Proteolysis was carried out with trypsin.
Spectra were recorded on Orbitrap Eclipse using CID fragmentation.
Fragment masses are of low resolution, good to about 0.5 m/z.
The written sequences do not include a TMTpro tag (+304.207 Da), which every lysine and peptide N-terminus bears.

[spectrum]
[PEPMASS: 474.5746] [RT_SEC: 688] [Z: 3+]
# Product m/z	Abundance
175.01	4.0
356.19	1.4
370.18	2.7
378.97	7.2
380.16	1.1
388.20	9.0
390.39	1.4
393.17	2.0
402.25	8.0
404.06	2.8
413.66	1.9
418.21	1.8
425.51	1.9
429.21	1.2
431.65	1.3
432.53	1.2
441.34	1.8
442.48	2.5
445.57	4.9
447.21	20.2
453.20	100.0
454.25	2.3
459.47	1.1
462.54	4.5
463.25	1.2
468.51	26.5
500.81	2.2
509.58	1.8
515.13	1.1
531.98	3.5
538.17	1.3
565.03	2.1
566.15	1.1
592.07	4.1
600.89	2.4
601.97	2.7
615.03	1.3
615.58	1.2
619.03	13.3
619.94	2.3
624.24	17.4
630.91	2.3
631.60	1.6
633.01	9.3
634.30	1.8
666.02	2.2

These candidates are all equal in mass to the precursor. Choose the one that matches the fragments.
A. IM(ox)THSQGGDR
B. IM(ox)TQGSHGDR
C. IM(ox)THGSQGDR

Choice A (IM(ox)THSQGGDR).

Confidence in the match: 99%
Fragment assignments:
m/z 175.01: y1
m/z 402.25: b4 2+
m/z 404.06: y4
m/z 445.57: b5 2+
m/z 468.51: p-H2O 3+
m/z 531.98: y5
m/z 565.03: b2
m/z 619.03: y6
m/z 619.94: y6 iso1
m/z 624.24: b9 2+
m/z 666.02: b3